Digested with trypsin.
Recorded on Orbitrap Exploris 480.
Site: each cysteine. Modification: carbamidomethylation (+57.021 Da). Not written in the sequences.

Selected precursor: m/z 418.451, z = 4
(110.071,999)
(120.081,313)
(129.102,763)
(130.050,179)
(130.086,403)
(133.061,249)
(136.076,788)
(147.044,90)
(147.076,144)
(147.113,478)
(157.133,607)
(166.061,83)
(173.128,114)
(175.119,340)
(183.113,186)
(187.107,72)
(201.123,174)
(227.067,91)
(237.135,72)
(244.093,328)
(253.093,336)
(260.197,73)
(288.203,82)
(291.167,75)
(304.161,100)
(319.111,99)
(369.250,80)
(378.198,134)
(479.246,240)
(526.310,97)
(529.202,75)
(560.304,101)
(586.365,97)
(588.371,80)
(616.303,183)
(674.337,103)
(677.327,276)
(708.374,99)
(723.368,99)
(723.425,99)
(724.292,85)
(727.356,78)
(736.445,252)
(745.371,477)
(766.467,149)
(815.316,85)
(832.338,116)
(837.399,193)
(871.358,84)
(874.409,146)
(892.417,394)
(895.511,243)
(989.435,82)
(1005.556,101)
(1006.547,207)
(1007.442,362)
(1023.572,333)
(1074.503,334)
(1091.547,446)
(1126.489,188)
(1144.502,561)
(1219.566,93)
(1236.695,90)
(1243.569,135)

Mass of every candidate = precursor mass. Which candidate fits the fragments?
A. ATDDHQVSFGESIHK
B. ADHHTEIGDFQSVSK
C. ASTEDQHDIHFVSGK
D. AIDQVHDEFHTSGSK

AIDQVHDEFHTSGSK, option D. Matched fragment ions of the b and y series: 1 for A, 2 for B, 2 for C and 9 for D.

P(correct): 99%
Ion assignments: 110.071: imm(H), 120.081: imm(F), 129.102: y1-H2O, 130.086: y1-NH3, 147.113: y1, 157.133: a2, 237.135: VH internal, 244.093: DQ internal, 253.093: HD internal, 291.167: y3, 378.198: y4, 479.246: y5, 529.202: HDEF internal, 616.303: y6, 874.409: y8-H2O, 892.417: y8, 989.435: y9-H2O, 1007.442: y9, 1126.489: y10-H2O, 1144.502: y10, 1243.569: y11